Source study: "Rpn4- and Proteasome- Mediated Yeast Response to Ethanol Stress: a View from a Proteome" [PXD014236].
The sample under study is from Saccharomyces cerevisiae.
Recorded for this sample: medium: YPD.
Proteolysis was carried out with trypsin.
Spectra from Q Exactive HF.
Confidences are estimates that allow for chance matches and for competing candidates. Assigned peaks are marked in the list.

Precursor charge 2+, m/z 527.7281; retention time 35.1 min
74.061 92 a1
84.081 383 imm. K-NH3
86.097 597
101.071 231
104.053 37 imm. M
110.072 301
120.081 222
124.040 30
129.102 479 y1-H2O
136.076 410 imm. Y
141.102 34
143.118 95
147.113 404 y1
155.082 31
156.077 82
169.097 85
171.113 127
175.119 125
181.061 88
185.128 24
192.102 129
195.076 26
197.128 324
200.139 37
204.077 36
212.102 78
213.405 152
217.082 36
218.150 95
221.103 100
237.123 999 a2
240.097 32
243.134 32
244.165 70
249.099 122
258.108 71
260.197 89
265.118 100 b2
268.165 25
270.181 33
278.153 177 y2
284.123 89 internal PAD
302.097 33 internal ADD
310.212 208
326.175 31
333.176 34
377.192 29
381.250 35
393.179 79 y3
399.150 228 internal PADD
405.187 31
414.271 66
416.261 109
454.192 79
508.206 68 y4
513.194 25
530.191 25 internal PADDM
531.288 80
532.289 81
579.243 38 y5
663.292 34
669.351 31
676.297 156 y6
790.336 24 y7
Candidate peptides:
- TYNPADDMK (confident)
Modifications: none | Chemical formula: C44H67N11O17S | Theoretical neutral mass: 1053.4437 Da | Precursor mass error: -2.0 ppm | Matched intensity: 46% | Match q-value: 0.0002 | Species: Saccharomyces cerevisiae | Neutral mass: 1053.442 Da | Peptide ends: one end was not made by the enzyme | Order taken from the database: T1-Y2